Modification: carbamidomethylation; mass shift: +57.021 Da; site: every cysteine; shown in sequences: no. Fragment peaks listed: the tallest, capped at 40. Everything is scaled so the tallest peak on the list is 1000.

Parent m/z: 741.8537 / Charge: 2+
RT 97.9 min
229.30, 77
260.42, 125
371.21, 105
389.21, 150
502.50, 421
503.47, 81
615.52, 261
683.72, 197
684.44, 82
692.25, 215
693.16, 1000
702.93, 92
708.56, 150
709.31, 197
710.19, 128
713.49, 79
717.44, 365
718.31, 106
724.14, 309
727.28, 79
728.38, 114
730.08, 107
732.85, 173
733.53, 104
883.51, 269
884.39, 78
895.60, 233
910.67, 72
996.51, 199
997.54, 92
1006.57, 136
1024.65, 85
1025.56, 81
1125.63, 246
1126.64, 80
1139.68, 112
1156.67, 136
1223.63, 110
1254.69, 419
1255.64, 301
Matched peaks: 260.42 (y2 +LK), 389.21 (y3 +E), 502.50 (y4 +L), 615.52 (y5 +L), 895.60 (y7 +S(+79.97)L), 1024.65 (y8 +E), 1139.68 (y9 +D), 1254.69 (y10 +D), 229.30 (b2 +VE), 1223.63 (b10), 1006.57 (y8-H2O), 1156.67 (y10-H3PO4), 883.51 (b8-H3PO4), 996.51 (b9-H3PO4), 1125.63 (b10-H3PO4), 727.28 (a6), 693.16 (precursor-H3PO4²⁺), 732.85 (precursor-H2O²⁺), 503.47 (y4 M+1), 884.39 (b8-H3PO4 M+1), 997.54 (b9-H3PO4 M+1), 1126.64 (b10-H3PO4 M+1), 1255.64 (y10 M+1)
Candidates:
1. VEDDES(+79.97)LLLELK (prob. 99%)
Modified residues: phosphorylation on S6
Precursor error: +1.8 ppm
Backbone bonds with an ion: 8 of 11
Species: Mus musculus
Measured neutral mass: 1481.693 Da

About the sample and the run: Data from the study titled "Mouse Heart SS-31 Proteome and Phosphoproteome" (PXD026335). The biological material was derived from Mus musculus. Experimental condition: material: heart; extract: phosphopeptide enrichment (Fe-IMAC); method: LTQ Orbitrap Velos, CID ion trap MS/MS. Enzymatic digestion was performed using trypsin. Fragmentation: CID. The fragment scans are low resolution (about ±0.5 m/z).